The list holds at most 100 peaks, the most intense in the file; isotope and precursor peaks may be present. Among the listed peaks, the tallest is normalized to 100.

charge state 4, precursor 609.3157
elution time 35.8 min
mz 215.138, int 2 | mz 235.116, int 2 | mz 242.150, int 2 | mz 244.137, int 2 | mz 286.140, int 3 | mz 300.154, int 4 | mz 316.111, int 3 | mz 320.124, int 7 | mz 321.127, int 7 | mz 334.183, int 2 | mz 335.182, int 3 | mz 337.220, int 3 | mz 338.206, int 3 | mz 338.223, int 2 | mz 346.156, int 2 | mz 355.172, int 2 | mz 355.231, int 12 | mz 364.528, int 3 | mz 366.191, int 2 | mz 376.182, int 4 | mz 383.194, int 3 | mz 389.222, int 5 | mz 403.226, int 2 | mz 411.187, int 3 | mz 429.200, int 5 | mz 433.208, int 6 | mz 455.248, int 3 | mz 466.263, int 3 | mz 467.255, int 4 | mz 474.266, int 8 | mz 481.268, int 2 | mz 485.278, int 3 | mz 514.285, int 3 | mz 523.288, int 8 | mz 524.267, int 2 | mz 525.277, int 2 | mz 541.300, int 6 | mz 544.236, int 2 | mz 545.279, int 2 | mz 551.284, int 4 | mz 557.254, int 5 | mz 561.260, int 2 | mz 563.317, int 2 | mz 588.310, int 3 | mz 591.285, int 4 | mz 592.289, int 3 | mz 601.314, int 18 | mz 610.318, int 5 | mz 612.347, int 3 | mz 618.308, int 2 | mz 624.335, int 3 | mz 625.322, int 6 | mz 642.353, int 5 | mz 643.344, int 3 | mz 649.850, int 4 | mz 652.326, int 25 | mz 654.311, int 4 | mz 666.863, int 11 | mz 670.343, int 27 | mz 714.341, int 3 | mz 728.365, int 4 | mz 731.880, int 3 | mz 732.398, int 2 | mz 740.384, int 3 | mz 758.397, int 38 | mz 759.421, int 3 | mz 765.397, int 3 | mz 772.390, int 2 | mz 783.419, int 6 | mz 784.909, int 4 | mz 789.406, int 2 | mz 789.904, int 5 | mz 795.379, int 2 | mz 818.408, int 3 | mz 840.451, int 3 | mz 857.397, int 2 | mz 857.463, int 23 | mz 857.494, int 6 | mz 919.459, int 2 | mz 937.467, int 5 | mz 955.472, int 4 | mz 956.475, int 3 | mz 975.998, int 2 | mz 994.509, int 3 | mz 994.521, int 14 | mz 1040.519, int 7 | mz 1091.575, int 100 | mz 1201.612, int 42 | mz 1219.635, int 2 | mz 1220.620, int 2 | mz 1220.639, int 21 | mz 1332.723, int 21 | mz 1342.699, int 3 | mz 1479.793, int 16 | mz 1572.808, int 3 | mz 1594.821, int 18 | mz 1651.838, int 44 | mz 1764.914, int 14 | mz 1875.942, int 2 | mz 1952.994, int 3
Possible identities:
  QLLEGEIGDFLQPHVFHAVER - 0.99
Elemental formula: C111H168N30O32
Intensity explained: 74%
Bond coverage: 16 of 20
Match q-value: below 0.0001
Source protein: Trichohyalin-like protein 1 (Tchhl1, Q9D3P1)
Taxon: Mus musculus
Precursor neutral mass: 2433.234 Da
Order not fixed by the main ion series: Q1-L2, F16-H17, V19-R21
Identified fragments: 242.150 is b2; 286.140 is internal IGD; 300.154 is internal LEG; 320.124 is internal GDF; 337.220 is b3-H2O; 338.206 is b3-NH3; 355.231 is b3; 364.528 is y9³⁺; 403.226 is y3; 429.200 is internal LEGE; 433.208 is internal IGDF; 466.263 is b4-H2O; 467.255 is b4-NH3; 474.266 is y4; 523.288 is b5-H2O; 524.267 is b5-NH3; 541.300 is b5; 551.284 is y14³⁺; 601.314 is y10-H2O²⁺; 652.326 is b6-H2O; 666.863 is y11²⁺; 670.343 is b6; 731.880 is y12-NH3²⁺; 740.384 is y12²⁺; 758.397 is y6; 783.419 is b7; 789.406 is b14²⁺; 840.451 is b8; 857.463 is y7; 937.467 is b9-H2O; 955.472 is b9; 956.475 is b9 13C; 975.998 is y17²⁺; 994.521 is y8; 1040.519 is y18²⁺; 1091.575 is y9; 1201.612 is y10-H2O; 1219.635 is y10; 1332.723 is y11; 1479.793 is y12; 1594.821 is y13; 1651.838 is y14; 1764.914 is y15; 1875.942 is y16-H2O

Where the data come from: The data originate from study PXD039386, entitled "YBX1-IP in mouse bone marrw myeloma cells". Source species: Mus musculus. Conditions of this sample: material: bone marrow myeloma cells; treatment: immunoprecipitation with anti-YBX1 antibody; extract: YBX1 immunoprecipitate, in-gel trypsin digest. Digestion was done with trypsin. Which instrument and fragmentation? Q Exactive HF and CID.